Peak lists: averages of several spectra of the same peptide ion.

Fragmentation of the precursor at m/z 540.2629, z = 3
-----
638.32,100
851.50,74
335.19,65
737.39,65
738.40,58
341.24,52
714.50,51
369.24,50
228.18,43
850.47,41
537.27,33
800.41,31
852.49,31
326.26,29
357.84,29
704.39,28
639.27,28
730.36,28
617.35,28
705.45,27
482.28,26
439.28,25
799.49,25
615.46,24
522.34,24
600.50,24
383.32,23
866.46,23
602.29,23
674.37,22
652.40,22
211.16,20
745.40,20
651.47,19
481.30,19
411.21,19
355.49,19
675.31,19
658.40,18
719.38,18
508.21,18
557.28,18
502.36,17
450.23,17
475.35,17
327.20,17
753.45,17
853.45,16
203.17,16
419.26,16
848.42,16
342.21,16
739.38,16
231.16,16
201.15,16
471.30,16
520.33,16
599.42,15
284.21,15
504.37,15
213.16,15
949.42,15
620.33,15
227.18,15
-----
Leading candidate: E[Glu->pyro-Glu]SGLLGLTEVTSDC[Carbamidomethyl]R
Estimated confidence: 0.99
Modified residues: cyclisation to pyroglutamate on E1 and carbamidomethylation on C14; Theoretical neutral mass: 1617.7668 Da; Explained intensity: 34%; Bond coverage: 9 of 14; Source protein: Acetate kinase (ackA, P0A6A3); Residues: 273-287
Fragment assignments: 228.18 = a3, 335.19 = y2, 341.24 = a4, 369.24 = b4, 450.23 = y3, 482.28 = b5, 537.27 = y4, 620.33 = y5-H2O, 638.32 = y5, 639.27 = y5 M+1, 652.40 = b7, 719.38 = y6-H2O, 737.39 = y6, 753.45 = b8, 866.46 = y7

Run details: Sample organism: Escherichia coli. Fragmentation = HCD. Fragment m/z values are accurate only to about 0.5.